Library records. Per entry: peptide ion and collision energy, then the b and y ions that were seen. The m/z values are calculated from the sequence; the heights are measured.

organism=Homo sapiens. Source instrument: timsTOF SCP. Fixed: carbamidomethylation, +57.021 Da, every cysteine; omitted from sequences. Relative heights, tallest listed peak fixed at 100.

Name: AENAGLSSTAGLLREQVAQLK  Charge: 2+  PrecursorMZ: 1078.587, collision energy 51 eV
260.197:66% "y2";
386.167:51% "b4";
459.293:100% "y4";
643.305:64% "b7";
831.384:9% "b9";
1600.902:55% "y15"

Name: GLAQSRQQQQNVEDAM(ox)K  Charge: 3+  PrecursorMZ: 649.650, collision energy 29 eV
242.150:100% "b3";
365.185:38% "y3";
480.212:54% "y4";
539.745:64% "y9++";
609.255:46% "y5";
613.342:7% "b6";
620.313:71% "b11++";
708.323:45% "y6";
741.400:17% "b7";
822.366:43% "y7";
853.400:81% "y14++";
869.459:70% "b8";
888.918:56% "y15++";
945.460:26% "y16++";
1078.483:23% "y9"

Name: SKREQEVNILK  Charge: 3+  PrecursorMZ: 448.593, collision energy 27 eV
251.143:18% "b4++";
260.197:23% "y2";
315.172:12% "b5++";
358.221:8% "y6++";
372.235:9% "b3";
373.281:7% "y3";
379.693:22% "b6++";
429.227:34% "b7++";
486.249:100% "b8++";
486.772:12% "y8++";
487.324:35% "y4";
501.278:9% "b4";
542.791:27% "b9++";
564.822:12% "y9++";
586.392:28% "y5";
599.333:11% "b10++";
628.870:11% "y10++";
629.337:18% "b5";
715.435:13% "y6";
758.379:19% "b6";
843.493:7% "y7";
857.448:13% "b7";
971.490:17% "b8";
972.536:1% "y8";
1084.575:8% "b9"

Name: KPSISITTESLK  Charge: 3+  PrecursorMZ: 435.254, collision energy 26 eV
260.197:55% "y2";
313.187:47% "b3";
339.687:72% "y6++";
347.229:93% "y3";
426.271:51% "b4";
476.271:43% "y4";
496.287:59% "y9++";
513.303:95% "b5";
577.319:61% "y5";
579.324:39% "b11++";
626.387:52% "b6";
678.367:100% "y6";
727.435:31% "b7";
791.451:31% "y7"

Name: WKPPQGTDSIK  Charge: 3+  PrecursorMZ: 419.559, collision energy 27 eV
260.197:60% "y2";
347.229:56% "y3";
374.695:64% "y7++";
412.234:72% "b3";
423.222:85% "y8++";
462.256:67% "y4";
471.748:100% "y9++";
509.287:54% "b4";
535.796:51% "y10++";
555.783:76% "b10++";
563.304:45% "y5";
620.325:68% "y6";
748.384:28% "y7";
845.436:74% "y8";
910.442:41% "b8";
942.489:17% "y9"

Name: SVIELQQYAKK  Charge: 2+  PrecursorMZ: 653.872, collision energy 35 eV
275.208:97% "y2";
346.245:35% "y3";
429.234:90% "b4";
509.308:100% "y4";
542.318:35% "b5";
637.367:92% "y5";
765.425:55% "y6";
798.436:18% "b7";
878.509:82% "y7";
961.499:75% "b8";
1007.552:57% "y8";
1120.636:85% "y9";
1219.704:26% "y10"

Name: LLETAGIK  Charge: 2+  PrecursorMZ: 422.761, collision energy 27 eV
356.218:53% "b3";
457.266:49% "b4";
489.303:71% "y5";
528.303:51% "b5";
585.324:37% "b6";
618.346:100% "y6";
731.430:86% "y7"

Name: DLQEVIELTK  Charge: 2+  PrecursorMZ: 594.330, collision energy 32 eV
248.160:45% "y2";
357.177:48% "b3";
361.245:45% "y3";
486.219:54% "b4";
490.287:100% "y4";
585.288:33% "b5";
603.371:46% "y5";
702.440:81% "y6";
831.482:37% "y7";
959.541:42% "y8"

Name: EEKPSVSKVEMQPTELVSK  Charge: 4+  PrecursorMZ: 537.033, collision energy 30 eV
234.145:24% "y2";
333.213:44% "y3";
379.190:56% "b7++";
387.224:60% "y7++";
446.297:29% "y4";
516.773:47% "y9++";
557.293:51% "b10++";
575.340:66% "y5";
581.295:46% "y10++";
622.813:56% "b11++";
670.341:26% "b6";
676.388:27% "y6";
735.369:7% "b13++";
738.392:37% "y13++";
757.373:54% "b7";
773.440:100% "y7";
885.468:44% "b8";
901.499:24% "y8";
1032.539:29% "y9";
1113.579:23% "b10"

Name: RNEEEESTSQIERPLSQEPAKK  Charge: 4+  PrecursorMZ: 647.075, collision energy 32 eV
329.643:34% "b5++";
394.164:42% "b6++";
394.219:36% "y7++";
400.194:74% "b3";
443.298:37% "y4";
529.237:49% "b4";
572.340:25% "y5";
577.338:26% "y10++";
595.750:49% "b10++";
641.859:97% "y11++";
658.279:94% "b5";
698.401:80% "y12++";
700.399:30% "y6";
762.431:77% "y13++";
787.322:100% "b6";
805.947:57% "y14++";
856.471:56% "y15++";
874.354:36% "b7";
899.932:32% "b15++";
899.987:34% "y16++";
900.515:35% "y8";
975.401:31% "b8";
997.568:9% "y9";
1007.477:23% "b17++";
1062.433:7% "b9";
1190.492:43% "b10"

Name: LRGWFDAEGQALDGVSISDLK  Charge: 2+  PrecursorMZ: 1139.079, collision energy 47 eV
260.197:100% "y2";
462.256:72% "y4";
662.372:64% "y6";
775.389:66% "b6";
818.462:78% "y8";
1046.573:91% "y10"

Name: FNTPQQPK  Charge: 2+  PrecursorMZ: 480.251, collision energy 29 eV
244.166:11% "y2";
262.119:49% "b2";
363.166:21% "b3";
372.224:28% "y3";
460.219:21% "b4";
500.283:19% "y4";
588.278:7% "b5";
597.336:100% "y5";
698.383:41% "y6";
716.336:13% "b6";
812.426:17% "y7";
813.389:9% "b7"

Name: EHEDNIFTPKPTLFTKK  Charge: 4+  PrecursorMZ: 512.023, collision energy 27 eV
376.255:22% "y3";
396.151:67% "b3";
443.190:91% "b7++";
523.324:53% "y4";
530.332:100% "y9++";
580.856:57% "y10++";
625.221:82% "b5";
654.390:54% "y11++";
738.305:53% "b6";
834.508:55% "y7";
962.603:46% "y8"

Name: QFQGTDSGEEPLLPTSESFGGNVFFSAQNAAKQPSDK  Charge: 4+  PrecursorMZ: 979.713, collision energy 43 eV
562.262:48% "b5";
677.289:71% "b6";
876.439:100% "y16++";
933.461:92% "y18++";
950.385:56% "b9";
1079.428:76% "b10";
1257.598:88% "y24++"